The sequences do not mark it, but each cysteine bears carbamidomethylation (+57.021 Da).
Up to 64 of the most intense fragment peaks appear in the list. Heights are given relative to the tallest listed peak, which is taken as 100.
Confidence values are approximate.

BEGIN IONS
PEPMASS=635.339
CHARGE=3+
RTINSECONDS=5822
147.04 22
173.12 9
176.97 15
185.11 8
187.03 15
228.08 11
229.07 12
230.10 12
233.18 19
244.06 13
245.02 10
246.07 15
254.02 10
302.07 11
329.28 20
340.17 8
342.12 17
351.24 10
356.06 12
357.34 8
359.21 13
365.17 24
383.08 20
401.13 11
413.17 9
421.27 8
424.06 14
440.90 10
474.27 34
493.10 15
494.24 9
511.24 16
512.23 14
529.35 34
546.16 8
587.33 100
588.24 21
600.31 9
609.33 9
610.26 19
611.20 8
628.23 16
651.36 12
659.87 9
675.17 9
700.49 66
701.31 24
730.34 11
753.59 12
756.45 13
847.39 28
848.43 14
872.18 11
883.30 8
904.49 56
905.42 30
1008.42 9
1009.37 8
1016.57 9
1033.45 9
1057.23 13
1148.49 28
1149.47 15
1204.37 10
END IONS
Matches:
  EGLTQVQDEGFILDIVK (firm)
Modified residues: none
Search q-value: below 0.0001
Source protein: Aspartyl/glutamyl-tRNA(Asn/Gln) amidotransferase subunit B (gatB, D6GSC1)
Protein positions: 408-424
Order not shown by the fragments: E1-G2, L3-T4, Q5-V6
Identified fragments:
147.04: y(1)
187.03: b(2)
228.08: y(2)-H2O
229.07: y(2)-NH3
246.07: y(2)
359.21: y(3)
401.13: b(4)
474.27: y(4)
511.24: b(5)-H2O
529.35: b(10)²⁺
587.33: y(5)
588.24: y(5) 13C
600.31: a(6)
610.26: b(6)-H2O
628.23: b(6)
700.49: y(6)
701.31: y(6) 13C
756.45: b(7)
847.39: y(7)
848.43: y(7) 13C
904.49: y(8)
905.42: y(8) 13C
1033.45: y(9)
1148.49: y(10)
1149.47: y(10) 13C

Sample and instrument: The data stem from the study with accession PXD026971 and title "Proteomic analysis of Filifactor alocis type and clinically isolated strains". Sample origin: Filifactor alocis. Experimental condition: material: cells; medium: fastidious anaerobe agar; time: 3 days; extract: tryptic digest (PreOmics iST). Digestion protease: trypsin. The mass spectrometer used was Orbitrap Fusion, with HCD as the fragmentation method. Fragment masses are of low resolution, good to about 0.5 m/z.